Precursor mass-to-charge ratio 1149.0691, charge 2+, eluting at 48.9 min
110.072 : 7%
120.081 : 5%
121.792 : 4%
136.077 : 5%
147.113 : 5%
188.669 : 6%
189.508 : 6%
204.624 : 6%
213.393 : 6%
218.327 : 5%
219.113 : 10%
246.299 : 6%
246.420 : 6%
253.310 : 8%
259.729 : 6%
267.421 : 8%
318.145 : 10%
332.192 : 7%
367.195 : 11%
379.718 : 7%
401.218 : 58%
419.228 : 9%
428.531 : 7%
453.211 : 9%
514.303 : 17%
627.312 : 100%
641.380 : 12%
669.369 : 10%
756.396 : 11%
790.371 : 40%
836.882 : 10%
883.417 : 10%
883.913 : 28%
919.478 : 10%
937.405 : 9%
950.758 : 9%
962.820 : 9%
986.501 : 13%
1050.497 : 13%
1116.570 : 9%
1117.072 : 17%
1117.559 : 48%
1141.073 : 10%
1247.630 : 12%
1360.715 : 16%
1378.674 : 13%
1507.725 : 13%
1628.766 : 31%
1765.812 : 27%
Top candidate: AFISIHSYSQLLM[+15.9949]YPYGYK
How sure: 99%
Modifications: oxidation on M13; Theoretical neutral mass: 2296.1238 Da; Intensity explained: 67%; Cleavages seen: 13 of 18; Source protein: Carboxypeptidase A1 (CPA1, P15085); Protein positions: 301-319
Interpreted peaks:
110.072: imm. H
120.081: imm. F
136.077: imm. Y
147.113: y1
219.113: b2
318.145: internal PYG
332.192: b3
367.195: y3
401.218: b4-18
419.228: b4
514.303: b5-18
627.312: y5
669.369: b6
756.396: b7
790.371: y6
883.417: y14^2
919.478: b8
937.405: y7
986.501: y8-64
1050.497: y8
1117.072: precursor-64^2
1247.630: b11
1360.715: b12
1378.674: y11
1628.766: y13
1765.812: y14

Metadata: The sample originates from Homo sapiens. The digest was prepared with trypsin. Frag. method: HCD.